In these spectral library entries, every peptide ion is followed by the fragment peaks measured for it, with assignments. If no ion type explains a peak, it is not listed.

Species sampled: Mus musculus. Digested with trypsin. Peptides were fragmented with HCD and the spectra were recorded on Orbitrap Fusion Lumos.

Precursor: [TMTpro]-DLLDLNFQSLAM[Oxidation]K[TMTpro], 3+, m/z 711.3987
120.081 | 0.33 imm. F; 201.123 | 0.09 int SL; 228.134 | 0.08 int LN; 229.118 | 0.05 int LD; 276.135 | 0.06 int FQ; 303.200 | 0.06 y3-CH4SO++; 305.215 | 0.13 whole tag; 332.161 | 0.10 int LAM[Oxidation]; 335.199 | 0.07 y3++; 420.241 | 0.12 b1
451.320 | 0.57 y1; 533.323 | 0.22 b2; 534.359 | 0.23 y2-CH4SO; 598.352 | 0.21 y2; 605.396 | 0.32 y3-CH4SO; 646.409 | 0.24 b3; 669.393 | 0.30 y3; 718.478 | 0.06 y4-CH4SO; 761.436 | 1.00 b4; 782.471 | 0.07 y4
805.511 | 0.16 y5-CH4SO; 869.508 | 0.14 y5; 874.522 | 0.30 b5; 988.566 | 0.53 b6; 1135.631 | 0.15 b7
How sure: 0.90

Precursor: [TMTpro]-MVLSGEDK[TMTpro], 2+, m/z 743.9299
305.215 | 0.52 whole tag; 408.260 | 0.23 a1; 436.256 | 0.93 b1; 451.320 | 1.00 y1; 507.330 | 0.17 a2; 535.324 | 0.95 b2; 566.349 | 0.27 y2; 648.408 | 0.52 b3; 695.394 | 0.10 y3; 735.438 | 0.24 b4
752.411 | 0.45 y4; 839.445 | 0.49 y5; 921.504 | 0.13 b6; 952.530 | 0.48 y6; 1036.532 | 0.47 b7; 1051.596 | 0.36 y7
How sure: 0.99